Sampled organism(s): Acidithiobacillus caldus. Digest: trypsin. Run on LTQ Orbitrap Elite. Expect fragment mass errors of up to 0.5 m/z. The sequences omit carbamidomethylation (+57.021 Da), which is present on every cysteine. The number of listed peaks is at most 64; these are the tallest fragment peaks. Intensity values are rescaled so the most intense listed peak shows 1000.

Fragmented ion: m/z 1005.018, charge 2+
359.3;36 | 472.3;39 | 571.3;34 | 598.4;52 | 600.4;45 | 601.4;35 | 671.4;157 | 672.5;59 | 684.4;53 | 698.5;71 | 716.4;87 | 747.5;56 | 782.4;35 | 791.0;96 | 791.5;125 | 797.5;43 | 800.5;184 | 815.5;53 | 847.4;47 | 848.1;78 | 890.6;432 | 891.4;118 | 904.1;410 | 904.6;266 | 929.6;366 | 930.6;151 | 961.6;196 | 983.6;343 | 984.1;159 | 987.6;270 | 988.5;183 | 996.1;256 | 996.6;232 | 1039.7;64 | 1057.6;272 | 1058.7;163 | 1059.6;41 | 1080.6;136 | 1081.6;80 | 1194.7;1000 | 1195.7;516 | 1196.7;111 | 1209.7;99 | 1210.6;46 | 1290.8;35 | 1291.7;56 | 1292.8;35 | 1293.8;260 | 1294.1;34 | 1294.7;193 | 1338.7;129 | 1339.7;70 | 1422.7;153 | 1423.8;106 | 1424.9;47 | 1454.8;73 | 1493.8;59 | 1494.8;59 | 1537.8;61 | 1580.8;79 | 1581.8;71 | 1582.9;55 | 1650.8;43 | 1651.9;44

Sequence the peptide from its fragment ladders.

Taking the precursor at m/z 1005.018 with its charge of 2+, we get a neutral mass of 2008.021 Da.

y ladder, starting at 19.018 for water plus a proton, read from the C-terminus:
y? 359.3: +340.3 = a gap that this step does not resolve
y? 472.3: +113.0 = L/I
y? 600.4: +128.1 = K/Q
y? 671.4: +71.0 = A
y? 800.5: +129.1 = E
y? 929.6: +129.1 = E
y? 1057.6: +128.0 = K/Q
y? 1194.7: +137.1 = H
y? 1293.8: +99.1 = V
y? 1422.7: +128.9 = E
y? 1493.8: +71.1 = A
y? 1580.8: +87.0 = S
The last y ion falls 428.2 short of MH+, which corresponds to a gap that this step does not resolve

b series, reading in from the N-terminus, initial value a proton (1.007):
b? 716.4: +715.4 = a gap that this step does not resolve
b? 815.5: +99.1 = V
b? 1080.6: +265.1 = tentatively H + K/Q, order unknown
b? 1209.7: +129.1 = E
b? 1338.7: +129.0 = E
b? 1537.8: +199.1 = tentatively A + K/Q, order unknown
b? 1650.8: +113.0 = L/I
Taking water and the last b ion from MH+ leaves 340.2 = a gap that this step does not resolve

Sequence with mass gaps: <428.2>SAEVH(K/Q)EEA(K/Q)L<340.3>. Leu and Ile weigh the same, so both are written L.

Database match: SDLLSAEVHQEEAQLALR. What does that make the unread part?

428.2 = SDLL (calculated 428.227)
340.3 = ALR (calculated 340.222)
The whole peptide comes to 2008.023 Da, against 2008.021 measured.

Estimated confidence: secure
Peaks accounted for: 359.3 y3, 472.3 y4, 600.4 y5, 671.4 y6, 672.5 y6 iso1, 698.5 b7-H2O, 716.4 b7, 747.5 y13++, 791.0 y14++, 797.5 b8-H2O, 800.5 y7, 815.5 b8, 847.4 y15++, 904.1 y16++, 929.6 y8, 930.6 y8 iso1, 961.6 y17++, 996.1 precursor-H2O++, 1039.7 y9-H2O, 1057.6 y9, 1058.7 y9 iso1, 1080.6 b10, 1081.6 b10 iso1, 1194.7 y10, 1195.7 y10 iso1, 1209.7 b11, 1210.6 b11 iso1, 1293.8 y11, 1338.7 b12, 1339.7 b12 iso1, 1422.7 y12, 1423.8 y12 iso1, 1493.8 y13, 1494.8 y13 iso1, 1537.8 b14, 1580.8 y14, 1581.8 y14 iso1, 1650.8 b15, 1651.9 b15 iso1